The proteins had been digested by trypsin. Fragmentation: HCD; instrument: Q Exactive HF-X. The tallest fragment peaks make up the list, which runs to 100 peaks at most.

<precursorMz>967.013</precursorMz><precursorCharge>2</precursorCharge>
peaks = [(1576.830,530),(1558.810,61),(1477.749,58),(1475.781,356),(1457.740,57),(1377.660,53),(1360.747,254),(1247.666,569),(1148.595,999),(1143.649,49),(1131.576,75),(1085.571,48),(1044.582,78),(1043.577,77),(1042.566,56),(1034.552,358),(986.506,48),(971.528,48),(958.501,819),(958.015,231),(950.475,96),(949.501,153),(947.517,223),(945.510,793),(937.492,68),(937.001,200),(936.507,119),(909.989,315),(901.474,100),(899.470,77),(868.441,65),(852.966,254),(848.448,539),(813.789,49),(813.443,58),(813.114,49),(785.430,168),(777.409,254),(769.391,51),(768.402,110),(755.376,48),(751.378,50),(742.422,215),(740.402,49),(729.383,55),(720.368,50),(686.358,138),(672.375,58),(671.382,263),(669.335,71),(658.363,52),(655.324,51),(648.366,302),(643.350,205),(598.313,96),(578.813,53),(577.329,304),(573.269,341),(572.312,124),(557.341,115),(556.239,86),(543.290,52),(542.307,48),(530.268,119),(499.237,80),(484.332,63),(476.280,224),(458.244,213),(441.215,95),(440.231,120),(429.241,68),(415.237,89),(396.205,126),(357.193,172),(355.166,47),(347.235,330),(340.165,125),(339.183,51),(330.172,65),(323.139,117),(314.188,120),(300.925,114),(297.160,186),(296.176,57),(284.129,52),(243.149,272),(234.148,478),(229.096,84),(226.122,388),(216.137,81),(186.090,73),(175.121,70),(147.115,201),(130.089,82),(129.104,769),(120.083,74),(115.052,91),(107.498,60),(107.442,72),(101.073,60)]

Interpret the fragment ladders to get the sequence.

Precursor neutral mass is 1932.011 Da (m/z 967.013, charge state 2+).

y series, read from the C-terminus, starting from water plus a proton (19.018):
y1 147.115: +128.097 = K
y2 234.148: +87.033 = S
y3 347.235: +113.087 = L/I
y4 476.280: +129.045 = E
y5 577.329: +101.049 = T
y6 648.366: +71.037 = A
y7 777.409: +129.043 = E
y8 848.448: +71.039 = A
y9 947.517: +99.069 = V
y10 1034.552: +87.035 = S
y11 1148.595: +114.043 = N
y12 1247.666: +99.071 = V
y13 1360.747: +113.081 = L/I
y14 1475.781: +115.034 = D
y15 1576.830: +101.049 = T
Delta mass, final y ion to intact peptide (MH+): 356.19 = residues not identified by this step

b series, read from the N-terminus, starting from a proton (1.007):
b? 115.052: +114.045 = possibly N, or G + G
b? 229.096: +114.044 = N
b? 357.193: +128.097 = K
b? 458.244: +101.051 = T
b? 573.269: +115.025 = D
b? 686.358: +113.089 = L/I
b? 785.430: +99.072 = V
b? 899.470: +114.040 = N
b? 986.506: +87.036 = S
b? 1085.571: +99.065 = V
b? 1457.740: +372.169 = possibly W + W

Reading, N- to C-terminus: <gap 114.045>NKTDLVNSVAEATELSK (unresolved stretches are given as masses). L stands for leucine or isoleucine, which have the same mass.

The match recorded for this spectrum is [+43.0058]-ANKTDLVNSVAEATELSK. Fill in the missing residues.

- [+43.0058]-A: calculated 114.043, observed 114.045
Whole peptide: calculated 1931.980 Da, measured 1932.011.

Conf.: 85%
Assigned peaks: 147.115 y1; 234.148 y2; 347.235 y3; 476.280 y4; 577.329 y5; 648.366 y6; 777.409 y7; 848.448 y8; 947.517 y9; 1034.552 y10; 1148.595 y11; 1247.666 y12; 1360.747 y13; 1475.781 y14; 1576.830 y15; 852.966 y16(2+); 909.989 y17(2+); 115.052 b1; 229.096 b2; 357.193 b3; 458.244 b4; 573.269 b5; 686.358 b6; 785.430 b7; 899.470 b8; 986.506 b9; 1085.571 b10; 543.290 b10(2+); 578.813 b11(2+); 1457.740 b14; 129.104 y1-18; 130.089 y1-17; 216.137 y2-18; 1131.576 y11-17; 729.383 y14-18(2+); 1558.810 y15-18; 901.474 y17-17(2+); 339.183 b3-18; 340.165 b3-17; 440.231 b4-18; 441.215 b4-17; 556.239 b5-17; 669.335 b6-17; 768.402 b7-17; 720.368 b14-18(2+); 658.363 a6; 958.015 p-18(2+); 958.501 p-17(2+); 243.149 int NK; 330.172 int TDL; 429.241 int TDLV